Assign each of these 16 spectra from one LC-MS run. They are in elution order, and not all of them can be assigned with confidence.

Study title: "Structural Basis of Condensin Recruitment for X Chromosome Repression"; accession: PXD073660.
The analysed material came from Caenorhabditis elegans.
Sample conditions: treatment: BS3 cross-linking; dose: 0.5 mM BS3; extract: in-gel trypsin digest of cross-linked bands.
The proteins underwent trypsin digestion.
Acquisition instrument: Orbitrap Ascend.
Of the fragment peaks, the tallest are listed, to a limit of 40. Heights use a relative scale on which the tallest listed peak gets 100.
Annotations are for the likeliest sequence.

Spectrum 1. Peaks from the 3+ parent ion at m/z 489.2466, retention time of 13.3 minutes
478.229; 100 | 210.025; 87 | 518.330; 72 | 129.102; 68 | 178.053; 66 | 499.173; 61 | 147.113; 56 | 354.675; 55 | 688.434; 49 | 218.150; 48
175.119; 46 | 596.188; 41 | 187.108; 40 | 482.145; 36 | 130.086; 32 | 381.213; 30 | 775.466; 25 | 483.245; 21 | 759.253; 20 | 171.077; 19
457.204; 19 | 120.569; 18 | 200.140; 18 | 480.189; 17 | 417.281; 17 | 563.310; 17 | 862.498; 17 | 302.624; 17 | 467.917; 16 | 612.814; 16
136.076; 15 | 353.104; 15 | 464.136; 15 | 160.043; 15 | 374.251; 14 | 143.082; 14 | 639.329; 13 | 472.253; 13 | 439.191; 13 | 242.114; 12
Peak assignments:
ion	m/z
y(1) +K	147.11
y(4) +AAK	417.28
y(5) +T	518.33
y(7) +GI	688.43
y(8) +S	775.47
y(9) +S	862.50
y(12)^2+ +SQM(ox)	612.81
b(2) +ST(-h2o)	171.08
b(3) +A	242.11
b(5) +SQ	457.20
y(1)-H2O	129.10
y(1)-NH3	130.09
y(13)-H2O^2+	639.33
b(5)-H2O	439.19
a(2)	143.08
precursor-CH4SO^3+	467.92
precursor-H2O^3+	483.25
Candidate sequences:
1) ST(-h2o)ASQM(ox)SSGITAAKK: 35%
2) S(-h2o)TASQM(ox)SSGITAAKK: 25%
3) STAS(-h2o)QM(ox)SSGITAAKK: 25%
Source protein: Mitotic chromosome and X-chromosome-associated protein mix-1 (mix-1, Q09591)
Residues: 406-420

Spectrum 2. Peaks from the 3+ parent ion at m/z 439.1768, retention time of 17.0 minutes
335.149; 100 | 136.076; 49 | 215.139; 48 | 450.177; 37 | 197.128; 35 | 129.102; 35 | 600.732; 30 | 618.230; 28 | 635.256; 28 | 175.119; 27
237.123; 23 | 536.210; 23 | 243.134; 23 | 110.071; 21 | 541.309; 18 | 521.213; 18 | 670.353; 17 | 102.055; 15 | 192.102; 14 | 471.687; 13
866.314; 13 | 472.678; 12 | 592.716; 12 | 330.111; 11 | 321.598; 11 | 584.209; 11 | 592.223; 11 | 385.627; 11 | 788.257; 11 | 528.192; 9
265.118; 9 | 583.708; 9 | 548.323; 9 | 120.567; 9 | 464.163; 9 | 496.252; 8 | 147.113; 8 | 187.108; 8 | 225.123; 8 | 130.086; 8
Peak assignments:
ion	m/z
y(1) +R	175.12
y(2) +C(cam)	335.15
y(3) +D	450.18
y(4) +A	521.21
y(5) +N	635.26
y(6) +E(al)	788.26
y(8)^2+ +GV	472.68
b(2) +IE	243.13
y(5)-NH3	618.23
y(6)-H2O^2+	385.63
y(8)-NH3^2+	464.16
y(9)-H2O^2+	528.19
y(10)-H2O^2+	592.72
b(2)-H2O	225.12
a(2)	215.14
immonium E	102.06
Candidate sequences:
1) IEEGVENADC(cam)R plus an aluminium ion in place of three protons (+23.958 Da), site not determined: 90%
Source protein: Zinc finger protein sdc-3 (sdc-3, P34706)
Residues: 1768-1778

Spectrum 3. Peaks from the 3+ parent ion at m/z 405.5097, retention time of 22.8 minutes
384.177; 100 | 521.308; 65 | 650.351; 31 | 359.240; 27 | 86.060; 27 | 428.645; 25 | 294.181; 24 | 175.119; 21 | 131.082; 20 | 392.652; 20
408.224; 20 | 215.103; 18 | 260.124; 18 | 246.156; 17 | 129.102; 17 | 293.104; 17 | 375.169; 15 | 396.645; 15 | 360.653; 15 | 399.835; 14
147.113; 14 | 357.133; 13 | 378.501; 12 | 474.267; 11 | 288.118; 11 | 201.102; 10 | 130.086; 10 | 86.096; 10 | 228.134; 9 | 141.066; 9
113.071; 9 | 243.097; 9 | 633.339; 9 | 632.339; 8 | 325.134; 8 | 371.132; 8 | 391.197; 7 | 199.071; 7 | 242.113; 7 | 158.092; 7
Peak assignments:
ion	m/z
y(1) +R	175.12
y(2) +A	246.16
y(3) +I	359.24
y(4) +D	474.27
y(1)-NH3	158.09
b(2)-CH4SO	141.07
precursor-CH4SO^3+	384.18
precursor-NH3^3+	399.84
immonium L/I	86.10
Candidate sequences:
1) M(ox)GQLEQDIAR and a calcium ion in place of two protons (+37.947 Da), position not fixed by the fragments: 40%

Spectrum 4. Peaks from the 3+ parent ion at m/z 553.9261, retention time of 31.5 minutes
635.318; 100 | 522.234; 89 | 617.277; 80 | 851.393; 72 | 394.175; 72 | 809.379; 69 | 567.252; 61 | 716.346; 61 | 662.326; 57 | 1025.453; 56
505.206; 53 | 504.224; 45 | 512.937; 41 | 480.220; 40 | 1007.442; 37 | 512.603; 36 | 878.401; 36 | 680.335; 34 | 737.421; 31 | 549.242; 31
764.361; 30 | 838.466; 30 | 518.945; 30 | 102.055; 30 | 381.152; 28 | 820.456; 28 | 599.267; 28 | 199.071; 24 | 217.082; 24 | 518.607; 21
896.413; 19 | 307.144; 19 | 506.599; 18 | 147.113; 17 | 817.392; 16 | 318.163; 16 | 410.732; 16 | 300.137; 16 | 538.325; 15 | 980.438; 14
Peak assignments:
ion	m/z
y(1) +K	147.11
y(2) +C(cam)	307.14
y(3) +S	394.18
y(4) +Q	522.23
y(5) +I	635.32
y(5)^2+	318.16
y(6) +E	764.36
y(7) +S	851.39
y(8) +E	980.44
b(3) +GEH(cam)	381.15
b(4) +V	480.22
b(5) +S	567.25
b(6) +I	680.34
b(7) +E	809.38
b(8) +S	896.41
b(9) +E	1025.45
y(4)-H2O	504.22
y(4)-NH3	505.21
b(5)-H2O	549.24
b(6)-H2O	662.33
b(8)-H2O	878.40
b(9)-H2O	1007.44
int(ES-H2O)	199.07
int(ES)	217.08
immonium E	102.06
Candidate sequences:
1) GEH(cam)VSIESEIQSC(cam)K: 45%
2) GE(cam)HVSIESEIQSC(cam)K: 20%
3) (cam)-GEHVSIESEIQSC(cam)K: 10%

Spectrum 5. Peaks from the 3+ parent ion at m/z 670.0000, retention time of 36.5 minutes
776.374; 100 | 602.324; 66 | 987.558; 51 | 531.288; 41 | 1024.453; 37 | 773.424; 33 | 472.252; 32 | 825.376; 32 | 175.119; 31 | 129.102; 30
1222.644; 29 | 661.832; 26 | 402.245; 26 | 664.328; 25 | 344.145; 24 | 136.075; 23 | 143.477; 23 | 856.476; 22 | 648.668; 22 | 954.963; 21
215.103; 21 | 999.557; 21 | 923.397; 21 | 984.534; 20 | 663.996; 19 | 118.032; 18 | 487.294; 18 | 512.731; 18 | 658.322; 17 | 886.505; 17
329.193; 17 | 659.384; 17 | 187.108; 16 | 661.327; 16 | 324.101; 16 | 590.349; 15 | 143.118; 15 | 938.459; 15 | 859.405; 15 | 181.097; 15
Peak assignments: no ion series assigned
Candidate sequences: none found

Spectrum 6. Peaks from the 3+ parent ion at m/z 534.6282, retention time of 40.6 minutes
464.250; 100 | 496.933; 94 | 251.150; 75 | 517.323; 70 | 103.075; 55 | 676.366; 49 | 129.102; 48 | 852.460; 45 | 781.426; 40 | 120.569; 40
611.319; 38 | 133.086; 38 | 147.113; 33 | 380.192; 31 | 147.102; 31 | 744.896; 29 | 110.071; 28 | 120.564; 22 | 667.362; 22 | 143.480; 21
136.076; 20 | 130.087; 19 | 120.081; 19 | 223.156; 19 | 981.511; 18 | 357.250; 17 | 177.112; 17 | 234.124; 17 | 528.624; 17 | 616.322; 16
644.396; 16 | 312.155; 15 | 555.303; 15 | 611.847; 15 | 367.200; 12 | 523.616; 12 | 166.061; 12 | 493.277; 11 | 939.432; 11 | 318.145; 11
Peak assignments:
ion	m/z
y(1) +K	147.11
y(4) +P(ox)GF	464.25
y(5) +F	611.32
y(7) +GL	781.43
y(8) +A	852.46
y(9) +E	981.51
y(10)^2+ +K	555.30
y(11)^2+ +L	611.85
y(12)^2+ +E	676.37
y(13)^2+ +H	744.90
y(13)^3+	496.93
b(2) +LH	251.15
b(3) +E	380.19
b(4) +L	493.28
y(1)-H2O	129.10
y(1)-NH3	130.09
y(12)-H2O^2+	667.36
b(6)-NH3^2+	367.20
a(2)	223.16
precursor-H2O^3+	528.62
int(FP(ox)G)	318.15
immonium H	110.07
immonium F	120.08
Candidate sequences:
1) LHELKEAGLFP(ox)GFK: 60%

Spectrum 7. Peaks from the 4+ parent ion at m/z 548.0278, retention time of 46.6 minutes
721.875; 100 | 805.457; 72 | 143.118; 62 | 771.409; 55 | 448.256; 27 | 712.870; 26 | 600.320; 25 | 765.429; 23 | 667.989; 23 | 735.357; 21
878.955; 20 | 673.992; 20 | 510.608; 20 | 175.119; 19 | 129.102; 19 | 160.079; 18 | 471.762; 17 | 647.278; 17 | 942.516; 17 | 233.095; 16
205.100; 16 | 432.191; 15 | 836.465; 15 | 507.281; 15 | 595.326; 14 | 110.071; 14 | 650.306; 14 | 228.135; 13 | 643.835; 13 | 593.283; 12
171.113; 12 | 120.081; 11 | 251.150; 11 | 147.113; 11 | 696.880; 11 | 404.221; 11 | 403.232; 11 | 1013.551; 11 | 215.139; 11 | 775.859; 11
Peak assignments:
ion	m/z
y(1) +R	175.12
y(11)^2+	721.88
y(12)^2+ +V	771.41
y(14)^2+ +SQ	878.96
b(2) +MT	233.10
y(11)-H2O^2+	712.87
a(2)	205.10
immonium H	110.07
Candidate sequences:
1) MTAQ(deam)SQVSWAHPEYIKRR: 30%
2) MTAQSQVSWAHPEYIKRR isolated at M+1: 10%
3) MTAQSQ(deam)VSWAHPEYIKRR: 5%

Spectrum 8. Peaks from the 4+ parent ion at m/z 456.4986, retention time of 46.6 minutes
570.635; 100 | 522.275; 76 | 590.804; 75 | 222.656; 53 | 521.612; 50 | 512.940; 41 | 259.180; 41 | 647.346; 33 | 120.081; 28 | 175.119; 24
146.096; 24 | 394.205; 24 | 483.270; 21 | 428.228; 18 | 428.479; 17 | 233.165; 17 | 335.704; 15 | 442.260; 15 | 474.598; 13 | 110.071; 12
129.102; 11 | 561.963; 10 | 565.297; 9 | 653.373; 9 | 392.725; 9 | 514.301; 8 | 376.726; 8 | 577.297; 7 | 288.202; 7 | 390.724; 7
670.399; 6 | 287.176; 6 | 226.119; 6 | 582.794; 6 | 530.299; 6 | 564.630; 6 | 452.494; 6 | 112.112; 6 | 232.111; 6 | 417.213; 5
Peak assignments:
ion	m/z
y(1) +R	175.12
y(3)^2+ +IR	222.66
y(5) +PE	670.40
y(5)^2+	335.70
y(6)^2+ +N	392.73
y(7)^2+ +V	442.26
y(8)^2+ +C(cam)	522.28
y(9)^2+ +H	590.80
y(9)^3+	394.21
y(10)^2+ +I	647.35
y(11)^3+ +K	474.60
y(12)^3+ +D	512.94
y(13)^3+ +F	561.96
b(2) +(+26)-LF	287.18
b(4) +DK	530.30
b(6)^2+ +IH	390.72
b(9)^2+ +C(cam)VN	577.30
y(5)-NH3	653.37
a(1)	112.11
a(2)	259.18
immonium H	110.07
immonium F	120.08
Candidate sequences:
1) (+26)-LFDKIHC(cam)VNPEIRR: 80%

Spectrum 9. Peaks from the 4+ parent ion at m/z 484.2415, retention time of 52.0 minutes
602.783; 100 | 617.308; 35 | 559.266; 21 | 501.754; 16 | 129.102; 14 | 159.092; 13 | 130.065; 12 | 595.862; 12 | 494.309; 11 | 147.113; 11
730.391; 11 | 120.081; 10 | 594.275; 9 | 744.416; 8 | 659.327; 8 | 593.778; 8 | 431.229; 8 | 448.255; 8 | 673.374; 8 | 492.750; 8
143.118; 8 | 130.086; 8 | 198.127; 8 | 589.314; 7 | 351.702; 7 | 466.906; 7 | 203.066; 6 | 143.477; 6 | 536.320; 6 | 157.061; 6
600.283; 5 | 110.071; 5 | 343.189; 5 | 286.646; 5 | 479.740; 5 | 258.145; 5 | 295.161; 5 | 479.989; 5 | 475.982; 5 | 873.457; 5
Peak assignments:
ion	m/z
y(1) +K	147.11
y(4) +FNK	536.32
y(5) +H	673.37
y(6) +A	744.42
y(7) +E	873.46
y(8)^2+ +E	501.75
y(9)^2+ +D	559.27
y(10)^2+ +S	602.78
y(11)^2+ +L	659.33
b(3) +(+26)-KFE	431.23
b(4) +W	617.31
b(5) +L	730.39
y(1)-H2O	129.10
y(1)-NH3	130.09
y(8)-H2O^2+	492.75
y(10)-H2O^2+	593.78
y(10)-NH3^2+	594.28
b(4)-NH3	600.28
a(4)	589.31
precursor-H2O^4+	479.74
precursor-NH3^4+	479.99
int(SD)	203.07
immonium H	110.07
immonium F	120.08
immonium W	159.09
Candidate sequences:
1) (+26)-KFEWLSDEEAHFNKK: 80%

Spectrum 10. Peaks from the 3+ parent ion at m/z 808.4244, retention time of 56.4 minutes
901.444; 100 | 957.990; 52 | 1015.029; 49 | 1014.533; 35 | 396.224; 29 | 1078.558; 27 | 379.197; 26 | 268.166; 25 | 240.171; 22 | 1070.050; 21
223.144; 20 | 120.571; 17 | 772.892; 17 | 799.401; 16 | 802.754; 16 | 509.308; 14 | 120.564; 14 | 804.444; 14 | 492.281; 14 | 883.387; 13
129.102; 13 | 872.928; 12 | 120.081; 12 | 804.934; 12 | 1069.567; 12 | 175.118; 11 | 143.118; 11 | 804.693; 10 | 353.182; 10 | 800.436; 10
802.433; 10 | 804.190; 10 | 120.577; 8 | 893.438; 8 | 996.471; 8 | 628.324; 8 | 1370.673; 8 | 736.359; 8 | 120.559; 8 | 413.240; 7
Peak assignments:
ion	m/z
y(9)	1069.57
y(11)^2+ +AD	628.32
y(12) +D	1370.67
y(14)^2+ +NI	799.40
y(15)^2+ +F	872.93
y(16)^2+ +G	901.44
y(17)^2+ +L	957.99
y(18)^2+ +L	1014.53
y(19)^2+ +Q	1078.56
b(2) +(+26)-QL	268.17
b(3) +Q	396.22
b(4) +L	509.31
y(1)-H2O	129.10
y(19)-NH3^2+	1070.05
b(3)-NH3	379.20
b(4)-NH3	492.28
a(2)	240.17
precursor-H2O^3+	802.43
precursor-NH3^3+	802.75
immonium F	120.08
y(18)^2+ iso1	1015.03
Candidate sequences:
1) (+26)-QLQLLGFNIDADTEKREHAAK: 30%

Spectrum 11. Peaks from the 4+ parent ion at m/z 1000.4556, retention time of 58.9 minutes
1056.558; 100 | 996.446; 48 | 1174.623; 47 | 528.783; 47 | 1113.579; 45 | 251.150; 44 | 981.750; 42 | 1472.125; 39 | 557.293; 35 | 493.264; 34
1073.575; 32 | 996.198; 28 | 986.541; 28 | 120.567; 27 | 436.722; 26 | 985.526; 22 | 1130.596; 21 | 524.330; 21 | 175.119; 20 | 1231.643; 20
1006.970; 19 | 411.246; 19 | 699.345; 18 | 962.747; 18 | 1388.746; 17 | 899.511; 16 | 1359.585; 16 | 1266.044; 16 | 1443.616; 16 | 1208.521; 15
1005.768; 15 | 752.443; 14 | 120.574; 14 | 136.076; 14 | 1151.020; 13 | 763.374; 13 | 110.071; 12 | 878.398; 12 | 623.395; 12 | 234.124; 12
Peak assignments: no ion series assigned
Candidate sequences: none found

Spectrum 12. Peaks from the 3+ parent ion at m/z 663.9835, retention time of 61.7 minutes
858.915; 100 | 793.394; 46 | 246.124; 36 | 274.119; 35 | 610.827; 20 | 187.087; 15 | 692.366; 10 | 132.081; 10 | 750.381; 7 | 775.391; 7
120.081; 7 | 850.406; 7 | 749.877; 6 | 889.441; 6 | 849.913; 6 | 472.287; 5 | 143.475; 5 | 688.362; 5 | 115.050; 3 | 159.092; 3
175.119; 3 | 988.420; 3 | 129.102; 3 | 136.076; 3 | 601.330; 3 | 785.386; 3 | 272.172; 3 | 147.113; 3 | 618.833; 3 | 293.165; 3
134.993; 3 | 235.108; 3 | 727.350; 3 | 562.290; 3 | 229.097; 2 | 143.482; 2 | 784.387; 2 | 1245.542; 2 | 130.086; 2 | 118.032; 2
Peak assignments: no ion series assigned
Candidate sequences: none found

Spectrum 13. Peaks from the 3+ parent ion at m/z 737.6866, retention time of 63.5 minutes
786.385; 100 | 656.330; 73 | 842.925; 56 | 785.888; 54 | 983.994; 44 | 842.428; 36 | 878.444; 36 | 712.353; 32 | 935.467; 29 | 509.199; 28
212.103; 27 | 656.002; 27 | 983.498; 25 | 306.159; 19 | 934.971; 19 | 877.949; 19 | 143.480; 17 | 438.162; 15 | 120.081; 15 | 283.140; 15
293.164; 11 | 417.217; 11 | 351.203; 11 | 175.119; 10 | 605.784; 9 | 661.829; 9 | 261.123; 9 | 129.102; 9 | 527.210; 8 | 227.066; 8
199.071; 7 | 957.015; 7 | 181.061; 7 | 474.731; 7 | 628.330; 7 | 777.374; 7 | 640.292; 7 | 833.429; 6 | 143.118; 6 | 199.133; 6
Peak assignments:
ion	m/z
y(1) +R	175.12
y(2) +M	306.16
y(6)	833.43
y(6)^2+	417.22
y(7)^2+ +D	474.73
y(10)^2+ +LFN	661.83
y(11)^2+ +T	712.35
y(12)^2+ +F	785.89
y(13)^2+ +L	842.43
y(14)^2+ +A	877.95
y(15)^2+ +N	934.97
y(16)^2+ +P	983.50
y(16)^3+	656.00
b(5)	527.21
b(6) +L	640.29
y(12)-NH3^2+	777.37
b(2)-H2O	227.07
b(4)-H2O	438.16
b(5)-H2O	509.20
int(PNA)	283.14
immonium F	120.08
y(16)^3+ iso1	656.33
y(12)^2+ iso1	786.39
y(13)^2+ iso1	842.93
y(14)^2+ iso1	878.44
y(15)^2+ iso1	935.47
y(16)^2+ iso1	983.99
Candidate sequences:
1) EDPNALFTLFNDRIEEMR isolated at M+1: 85%
Modifications: none
Chemical formula: C96H148N26O32S
Bond coverage: 11 of 17
Source protein: Condensin complex subunit capg-1 (capg-1, G5EFJ4)
Residues: 626-643

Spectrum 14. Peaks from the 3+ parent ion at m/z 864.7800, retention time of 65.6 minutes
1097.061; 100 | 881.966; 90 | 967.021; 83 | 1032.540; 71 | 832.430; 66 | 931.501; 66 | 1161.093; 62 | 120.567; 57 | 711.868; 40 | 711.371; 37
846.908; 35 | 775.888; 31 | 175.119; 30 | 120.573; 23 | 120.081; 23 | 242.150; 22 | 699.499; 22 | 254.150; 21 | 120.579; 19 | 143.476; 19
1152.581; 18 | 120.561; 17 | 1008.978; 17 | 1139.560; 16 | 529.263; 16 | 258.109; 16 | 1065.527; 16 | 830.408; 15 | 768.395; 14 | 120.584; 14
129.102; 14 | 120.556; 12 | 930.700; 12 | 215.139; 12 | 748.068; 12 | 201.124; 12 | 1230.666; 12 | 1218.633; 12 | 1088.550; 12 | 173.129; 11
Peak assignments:
ion	m/z
y(1) +R	175.12
y(12)^2+	711.37
y(13)^2+ +E	775.89
y(14)^2+ +L	832.43
y(15)^2+ +V	881.97
y(16)^2+ +V	931.50
y(17)^2+ +A	967.02
y(18)^2+ +M	1032.54
y(19)^2+ +E	1097.06
y(20)^2+ +Q	1161.09
b(5)	529.26
b(8) +MAV	830.41
y(19)-NH3^2+	1088.55
y(20)-NH3^2+	1152.58
b(3)-H2O	254.15
int(SI-CO)	173.13
int(SI)	201.12
int(IQ)	242.15
int(QE)	258.11
y(12)^2+ iso1	711.87
Candidate sequences:
1) ASIQEMAVVLEGAQC(cam)IIGYR(me)VDR: 30%

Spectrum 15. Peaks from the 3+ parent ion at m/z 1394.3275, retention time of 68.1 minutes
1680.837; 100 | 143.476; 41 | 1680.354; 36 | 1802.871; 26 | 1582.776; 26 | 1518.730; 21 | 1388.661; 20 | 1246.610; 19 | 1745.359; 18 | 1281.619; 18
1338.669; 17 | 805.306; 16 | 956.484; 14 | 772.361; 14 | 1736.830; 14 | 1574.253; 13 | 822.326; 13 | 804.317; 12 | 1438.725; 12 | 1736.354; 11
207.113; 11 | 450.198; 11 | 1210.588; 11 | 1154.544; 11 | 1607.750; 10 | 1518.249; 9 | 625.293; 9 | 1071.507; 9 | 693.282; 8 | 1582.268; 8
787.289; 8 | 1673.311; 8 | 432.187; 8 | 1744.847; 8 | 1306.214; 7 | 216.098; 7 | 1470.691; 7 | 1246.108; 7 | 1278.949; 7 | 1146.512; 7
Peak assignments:
ion	m/z
y(5)	625.29
y(6) +F	772.36
y(8) +AL	956.48
y(9) +D	1071.51
y(13)	1470.69
y(14) +H	1607.75
y(21)^2+	1210.59
y(22)^2+ +A	1246.11
y(23)^2+ +A	1281.62
y(27)^2+	1518.25
y(28)^2+ +Q	1582.27
y(31)^2+ +EPV	1744.85
b(4)	450.20
b(6) +QD	693.28
b(7) +E	822.33
b(10) +PVQ	1146.51
b(4)-H2O	432.19
b(7)-H2O	804.32
b(7)-NH3	805.31
a(2)	207.11
precursor-NH3^3+	1388.66
int(NT)	216.10
y(22)^2+ iso1	1246.61
y(28)^2+ iso1	1582.78
y(31)^2+ iso1	1745.36
Candidate sequences:
1) SFNTQDEPVQC(cam)SLIAALTDIQIEHGDQVDALFSW(kyn)NSK: 35%

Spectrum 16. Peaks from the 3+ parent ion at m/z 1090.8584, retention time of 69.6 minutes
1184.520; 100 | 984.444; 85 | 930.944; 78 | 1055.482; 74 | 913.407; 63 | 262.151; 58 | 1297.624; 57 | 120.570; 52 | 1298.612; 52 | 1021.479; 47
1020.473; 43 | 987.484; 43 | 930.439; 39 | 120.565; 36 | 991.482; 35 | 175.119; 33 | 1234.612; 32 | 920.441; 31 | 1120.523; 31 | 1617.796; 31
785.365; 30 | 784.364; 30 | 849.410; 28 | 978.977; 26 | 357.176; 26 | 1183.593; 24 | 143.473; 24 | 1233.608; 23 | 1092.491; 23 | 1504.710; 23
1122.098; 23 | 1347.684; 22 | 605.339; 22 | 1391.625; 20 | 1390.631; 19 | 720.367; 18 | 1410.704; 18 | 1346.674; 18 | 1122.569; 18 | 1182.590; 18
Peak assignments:
ion	m/z
y(1) +R	175.12
y(2) +S	262.15
y(6)	784.36
y(7) +E	913.41
y(8) +A	984.44
y(9) +A	1055.48
y(10) +E	1184.52
y(11) +I	1297.62
y(12) +L	1410.70
y(23)^2+	1346.67
b(8)	1020.47
b(12)	1390.63
b(16)^2+	930.94
b(17)^2+ +L	987.48
y(5)-CH4SO	605.34
y(6)-CH4SO	720.37
y(7)-CH4SO	849.41
y(8)-CH4SO	920.44
y(9)-CH4SO	991.48
y(10)-CH4SO	1120.52
y(11)-CH4SO	1233.61
b(17)-NH3^2+	978.98
b(8) iso1	1021.48
y(11)-CH4SO iso1	1234.61
b(12) iso1	1391.63
Candidate sequences:
1) SMC(cam)SLVWRPSADILN(deam)ELIEAAEDM(ox)FISR: 40%